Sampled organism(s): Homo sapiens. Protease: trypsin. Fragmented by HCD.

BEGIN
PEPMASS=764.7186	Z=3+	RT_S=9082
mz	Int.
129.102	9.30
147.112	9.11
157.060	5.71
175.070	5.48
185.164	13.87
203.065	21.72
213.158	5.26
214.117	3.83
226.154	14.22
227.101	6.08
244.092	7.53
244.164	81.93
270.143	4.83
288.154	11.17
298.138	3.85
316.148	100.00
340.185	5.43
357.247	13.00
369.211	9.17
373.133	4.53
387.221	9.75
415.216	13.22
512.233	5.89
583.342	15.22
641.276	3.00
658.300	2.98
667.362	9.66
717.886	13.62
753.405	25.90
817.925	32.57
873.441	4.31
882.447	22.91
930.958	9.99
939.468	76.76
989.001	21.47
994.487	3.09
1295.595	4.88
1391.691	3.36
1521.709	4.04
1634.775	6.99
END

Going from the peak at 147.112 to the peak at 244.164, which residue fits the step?
A residue mass of 97.053, that of proline (P), matches the observed gap of 97.052.

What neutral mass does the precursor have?
2291.134 Da, which is the difference m/z − 1.00728 multiplied by 3.

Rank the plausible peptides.
SDLVNEEATGQFRVYPELPK
Reliability: very strong

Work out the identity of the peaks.
129.102 = y1-H2O, 147.112 = y1, 175.070 = a2, 185.164 = internal-LV-CO, 203.065 = b2, 213.158 = internal-LV, 214.117 = internal-VN, 226.154 = y2-H2O, 227.101 = internal-PE, 244.092 = internal-NE, 244.164 = y2, 288.154 = a3, 298.138 = b3-H2O, 316.148 = b3, 340.185 = internal-PEL, 357.247 = y3, 373.133 = internal-NEE, 387.221 = a4, 415.216 = b4, 512.233 = b5-NH3, 583.342 = y5, 641.276 = b6-NH3, 658.300 = b6, 667.362 = y11++, 717.886 = y12++, 753.405 = y13++, 817.925 = y14++, 873.441 = y15-H2O++, 882.447 = y15++, 930.958 = y16-NH3++, 939.468 = y16++, 989.001 = y17++

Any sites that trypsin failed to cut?
It contains 1, located after R13.

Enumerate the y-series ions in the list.
y1, y2, y3, y5, y11, y12, y13, y14, y15, y16 and y17.

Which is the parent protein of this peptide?
Cell adhesion molecule CEACAM5 (CEACAM5, P06731), residues 127 to 146.

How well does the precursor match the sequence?
Using the theoretical m/z of 764.7217, one obtains an error of -4.1 ppm.